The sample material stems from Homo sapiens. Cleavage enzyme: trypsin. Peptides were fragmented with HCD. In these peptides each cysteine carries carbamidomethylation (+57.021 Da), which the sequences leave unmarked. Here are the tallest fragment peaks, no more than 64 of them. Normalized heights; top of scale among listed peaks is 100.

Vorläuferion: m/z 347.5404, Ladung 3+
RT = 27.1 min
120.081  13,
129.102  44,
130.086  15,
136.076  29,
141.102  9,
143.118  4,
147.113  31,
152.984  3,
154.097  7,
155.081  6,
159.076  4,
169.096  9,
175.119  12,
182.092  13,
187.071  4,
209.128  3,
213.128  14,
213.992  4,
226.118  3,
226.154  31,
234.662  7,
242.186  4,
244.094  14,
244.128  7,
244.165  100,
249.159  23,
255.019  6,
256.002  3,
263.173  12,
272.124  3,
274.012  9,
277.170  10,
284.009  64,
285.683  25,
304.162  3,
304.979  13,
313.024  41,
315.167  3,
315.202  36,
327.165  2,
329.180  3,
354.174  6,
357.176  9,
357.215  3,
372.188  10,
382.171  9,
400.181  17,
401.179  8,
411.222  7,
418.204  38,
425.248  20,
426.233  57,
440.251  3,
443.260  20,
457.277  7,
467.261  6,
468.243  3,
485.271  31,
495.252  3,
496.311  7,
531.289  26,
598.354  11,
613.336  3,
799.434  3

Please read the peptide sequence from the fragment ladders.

Precursor neutral mass is 1039.599 Da (m/z 347.5404, charge state 3+).

From the C-terminus, the y series, with water plus one proton (19.018) as its origin:
y1 147.113: +128.095 = K
y2 244.165: +97.052 = P
y3 315.202: +71.037 = A
y4 443.260: +128.058 = Q
y 799.434: +356.174 = a gap, left open
Step from the final y ion to the whole peptide (MH+): 241.17 = possibly K + L/I

b series (read from the N-terminus; start 1.007, a proton):
b2 242.186: +241.179 = possibly K + L/I
b3 357.215: +115.029 = D
b 485.271: +128.056 = possibly Q, or A + G
b 598.354: +113.083 = L/I

The steps fix [241.179 Da]D[128.056 Da]LQAPK, where a mass stands for residues that they leave open. L stands for leucine or isoleucine, which have the same mass.

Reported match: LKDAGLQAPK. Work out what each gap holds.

Gap 241.179 -> LK (241.179)
Gap 128.056 -> AG (128.059)
The peptide's calculated mass is 1039.603 Da.

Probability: 0.99
Fragment annotation: y1 +K 147.113 | y2 +P 244.165 | y3 +A 315.202 | y4 +Q 443.260 | y8 799.434 | b2 +LK 242.186 | b3 +D 357.215 | b5 +AG 485.271 | b6 +L 598.354 | y1-H2O 129.102 | y1-NH3 130.086 | y2-H2O 226.154 | y4-H2O 425.248 | y4-NH3 426.233 | b4-NH3 411.222 | b5-H2O 467.261 | b5-NH3 468.243 | a5 457.277 | internal DAG 244.094 | internal KDA 315.167 | internal DAGL 357.176 | internal KDAG 372.188